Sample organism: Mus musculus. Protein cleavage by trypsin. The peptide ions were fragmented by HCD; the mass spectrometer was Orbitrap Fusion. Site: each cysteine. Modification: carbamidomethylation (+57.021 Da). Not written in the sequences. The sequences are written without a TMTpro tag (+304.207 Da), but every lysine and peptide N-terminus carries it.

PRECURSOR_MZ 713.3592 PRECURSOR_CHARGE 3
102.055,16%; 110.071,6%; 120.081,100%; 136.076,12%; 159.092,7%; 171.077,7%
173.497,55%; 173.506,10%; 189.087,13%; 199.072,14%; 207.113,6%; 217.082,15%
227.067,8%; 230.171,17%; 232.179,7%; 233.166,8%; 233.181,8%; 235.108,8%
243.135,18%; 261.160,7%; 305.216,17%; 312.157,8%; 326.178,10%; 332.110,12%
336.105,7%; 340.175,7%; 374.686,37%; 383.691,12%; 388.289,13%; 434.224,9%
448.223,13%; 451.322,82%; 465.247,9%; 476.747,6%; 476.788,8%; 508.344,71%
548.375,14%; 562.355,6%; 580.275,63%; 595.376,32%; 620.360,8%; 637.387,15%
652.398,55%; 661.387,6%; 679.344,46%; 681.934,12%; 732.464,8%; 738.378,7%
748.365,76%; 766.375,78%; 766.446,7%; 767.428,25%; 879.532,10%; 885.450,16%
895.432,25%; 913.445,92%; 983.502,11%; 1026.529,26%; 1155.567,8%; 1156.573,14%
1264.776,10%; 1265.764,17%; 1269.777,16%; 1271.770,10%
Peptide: CDVSFLESEDGSGK [99%]
Modified residues: only the fixed ones; Elemental formula: C78[13C]14H146N18[15N]4O33S; Calculated mass: 2137.0494 Da; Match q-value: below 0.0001; From protein: Hexokinase-2 (Hk2, O08528); Residues: 886-899; Neutral mass: 2137.056 Da; Order not shown by the fragments: S8-E9
Peak assignments: 102.055 (imm E); 120.081 (imm F); 189.087 (internal ES-CO); 199.072 (internal ES-H2O); 207.113 (internal SF-CO); 217.082 (internal ES); 233.166 (internal FL-CO); 235.108 (internal SF); 243.135 (internal LE); 261.160 (internal FL); 305.216 (tag ion); 332.110 (internal SED); 451.322 (y1); 465.247 (b1); 508.344 (y2); 580.275 (b2); 595.376 (y3); 652.398 (y4); 679.344 (b3); 738.378 (a4); 748.365 (b4-H2O); 766.375 (b4); 767.428 (y5); 885.450 (a5); 895.432 (b5-H2O); 913.445 (b5); 983.502 (y7); 1026.529 (b6); 1155.567 (b7)